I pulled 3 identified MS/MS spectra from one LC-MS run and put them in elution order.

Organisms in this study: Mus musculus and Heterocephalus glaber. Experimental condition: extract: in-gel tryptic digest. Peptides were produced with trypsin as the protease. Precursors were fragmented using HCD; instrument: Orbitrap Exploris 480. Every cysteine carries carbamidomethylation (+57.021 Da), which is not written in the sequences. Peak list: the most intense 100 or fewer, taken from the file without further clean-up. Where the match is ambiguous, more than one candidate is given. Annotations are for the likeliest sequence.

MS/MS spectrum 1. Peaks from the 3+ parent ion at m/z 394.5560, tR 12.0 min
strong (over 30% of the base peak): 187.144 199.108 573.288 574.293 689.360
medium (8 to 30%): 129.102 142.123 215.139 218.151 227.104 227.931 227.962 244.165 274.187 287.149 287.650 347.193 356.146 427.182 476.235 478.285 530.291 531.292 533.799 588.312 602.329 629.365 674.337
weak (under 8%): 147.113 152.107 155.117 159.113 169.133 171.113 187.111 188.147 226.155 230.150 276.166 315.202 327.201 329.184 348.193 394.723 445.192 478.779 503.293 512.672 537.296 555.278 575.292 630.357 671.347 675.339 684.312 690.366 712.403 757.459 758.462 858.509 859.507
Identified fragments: 199.108 = a2+, 129.102 = y1-H2O+, 227.104 = b2+, 244.165 = y2+, 530.291 = y5+, 478.285 = y9++, 629.365 = y6+, 533.799 = y10-H2O++, 531.292 = y5+ iso1, 757.459 = y7+, 315.202 = y3+, 858.509 = y8+, 327.201 = PTK internal, 147.113 = y1+, 859.507 = y8+ iso1, 226.155 = y2-H2O+, 758.462 = y7+ iso1
Leading candidate: PEPTKVSQAPK
Match confidence: 0.99

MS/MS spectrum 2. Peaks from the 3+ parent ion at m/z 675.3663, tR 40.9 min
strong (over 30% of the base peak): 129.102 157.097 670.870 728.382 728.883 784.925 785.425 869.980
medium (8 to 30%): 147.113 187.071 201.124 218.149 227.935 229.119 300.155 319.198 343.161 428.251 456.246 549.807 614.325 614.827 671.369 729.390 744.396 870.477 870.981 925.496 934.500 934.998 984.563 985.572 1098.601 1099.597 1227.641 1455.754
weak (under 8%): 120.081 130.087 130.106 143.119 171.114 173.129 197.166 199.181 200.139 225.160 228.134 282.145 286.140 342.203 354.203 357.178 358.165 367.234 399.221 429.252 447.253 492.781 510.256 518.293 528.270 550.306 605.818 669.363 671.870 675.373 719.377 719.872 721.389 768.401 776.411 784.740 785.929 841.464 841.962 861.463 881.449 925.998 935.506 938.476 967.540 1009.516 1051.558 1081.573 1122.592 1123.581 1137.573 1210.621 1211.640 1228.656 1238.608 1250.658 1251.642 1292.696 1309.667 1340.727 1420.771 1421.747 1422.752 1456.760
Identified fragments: 129.102 = a2+, 728.382 = y13++, 784.925 = y14++, 785.425 = y14++ iso1, 869.980 = y16++, 728.883 = y13++ iso1, 670.870 = y12++, 157.097 = b2+, 870.477 = y16++ iso1, 984.563 = y9+, 934.500 = y17++, 671.369 = y12++ iso1, 934.998 = y17++ iso1, 549.807 = y10++, 1227.641 = y11+, 1098.601 = y10+, 428.251 = a5+, 614.325 = y11++, 319.198 = y3+, 925.496 = y17-H2O++, 147.113 = y1+, 187.071 = EG internal, 343.161 = b4+, 201.124 = y2-NH3+, 985.572 = y9+ iso1, 218.149 = y2+, 300.155 = EGL internal, 229.119 = VE internal, 1455.754 = y13+, 729.390 = y13++ iso2, 1099.597 = y10+ iso1, 870.981 = y16++ iso2, 614.827 = y11++ iso1, 456.246 = b5+, 841.962 = y15++ iso1, 925.998 = y17-H2O++ iso1, 841.464 = y15++, 967.540 = y9-NH3+, 492.781 = y9++, 357.178 = IEN internal, 399.221 = VEGL internal, 935.506 = y17++ iso2, 518.293 = y5+, 785.929 = y14++ iso2, 1081.573 = y10-NH3+, 286.140 = b3+, 719.872 = y13-NH3++, 130.087 = y1-NH3+, 447.253 = y4+, 1456.760 = y13+ iso1, 776.411 = y14-NH3++, 282.145 = EGL-H2O internal, 550.306 = y10++ iso1, 143.119 = GL-CO internal, 429.252 = a5+ iso1, 342.203 = LID internal, 1340.727 = y12+, 671.870 = y12++ iso2, 1210.621 = y11-NH3+, 1137.573 = b11+, 669.363 = precursor-H2O+++, 171.114 = GL internal, 719.377 = y13-H2O++, 200.139 = y2-H2O+, 861.463 = y16-NH3++, 605.818 = y11-NH3++, 130.106 = a2+ iso1
Leading candidate: GVEGLIDIENPNRVAQTAK
Match confidence: 0.99

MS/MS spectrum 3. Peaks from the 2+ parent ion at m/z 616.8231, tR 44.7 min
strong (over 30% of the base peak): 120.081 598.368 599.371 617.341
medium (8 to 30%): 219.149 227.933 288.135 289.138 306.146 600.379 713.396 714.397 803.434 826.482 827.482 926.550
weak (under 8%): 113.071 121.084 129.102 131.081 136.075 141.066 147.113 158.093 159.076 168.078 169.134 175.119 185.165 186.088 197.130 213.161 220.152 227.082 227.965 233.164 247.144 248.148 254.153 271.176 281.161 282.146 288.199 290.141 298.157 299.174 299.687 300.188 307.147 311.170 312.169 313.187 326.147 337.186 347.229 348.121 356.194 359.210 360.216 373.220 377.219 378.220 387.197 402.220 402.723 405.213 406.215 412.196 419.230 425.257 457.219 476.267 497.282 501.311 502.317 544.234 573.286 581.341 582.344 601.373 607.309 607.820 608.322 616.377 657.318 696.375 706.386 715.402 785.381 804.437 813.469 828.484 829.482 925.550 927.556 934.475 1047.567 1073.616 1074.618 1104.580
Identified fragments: 803.434 = y7+, 299.174 = b3+, 607.820 = precursor-H2O++, 804.437 = y7+ iso1, 607.309 = y5+, 402.220 = y7++, 608.322 = precursor-H2O++ iso1, 129.102 = y1-H2O+, 186.088 = b2+, 934.475 = y8+, 168.078 = b2-H2O+, 282.146 = b3-NH3+, 706.386 = y6+, 147.113 = y1+, 347.229 = y3+, 281.161 = b3-H2O+, 412.196 = b4-H2O+, 476.267 = y4+, 271.176 = a3+, 1047.567 = y9+, 158.093 = a2+, 1104.580 = y10+, 402.723 = y7++ iso1
Leading candidate: QGLMPVMESLK
Match confidence: 0.90